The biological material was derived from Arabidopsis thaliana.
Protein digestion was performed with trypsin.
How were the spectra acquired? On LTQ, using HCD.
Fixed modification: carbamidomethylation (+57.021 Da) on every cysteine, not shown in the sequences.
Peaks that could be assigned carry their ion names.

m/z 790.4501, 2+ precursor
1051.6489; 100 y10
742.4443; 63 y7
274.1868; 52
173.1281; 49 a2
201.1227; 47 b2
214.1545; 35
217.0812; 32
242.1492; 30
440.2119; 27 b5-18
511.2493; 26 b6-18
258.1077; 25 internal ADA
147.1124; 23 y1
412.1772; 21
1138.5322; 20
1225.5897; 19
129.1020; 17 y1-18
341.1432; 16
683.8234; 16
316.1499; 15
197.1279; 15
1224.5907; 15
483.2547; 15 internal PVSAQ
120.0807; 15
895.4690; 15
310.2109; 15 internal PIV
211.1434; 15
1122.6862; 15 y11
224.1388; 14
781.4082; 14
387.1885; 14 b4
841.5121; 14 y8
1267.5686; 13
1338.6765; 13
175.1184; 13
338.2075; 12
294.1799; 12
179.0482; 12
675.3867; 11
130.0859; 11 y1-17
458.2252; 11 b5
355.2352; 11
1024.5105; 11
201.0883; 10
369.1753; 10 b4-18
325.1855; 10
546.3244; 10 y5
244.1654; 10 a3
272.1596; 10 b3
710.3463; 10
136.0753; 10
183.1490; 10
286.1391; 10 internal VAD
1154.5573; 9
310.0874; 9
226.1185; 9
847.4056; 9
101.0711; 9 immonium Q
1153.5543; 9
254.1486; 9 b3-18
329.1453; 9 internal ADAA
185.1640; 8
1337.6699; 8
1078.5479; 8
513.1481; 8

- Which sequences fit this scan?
  TVADAAPIVPVSAQLK, probability 0.90

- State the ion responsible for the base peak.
  m/z 1051.6489 is assigned as y10, that is, the last 10 residues (PIVPVSAQLK), charge 1+.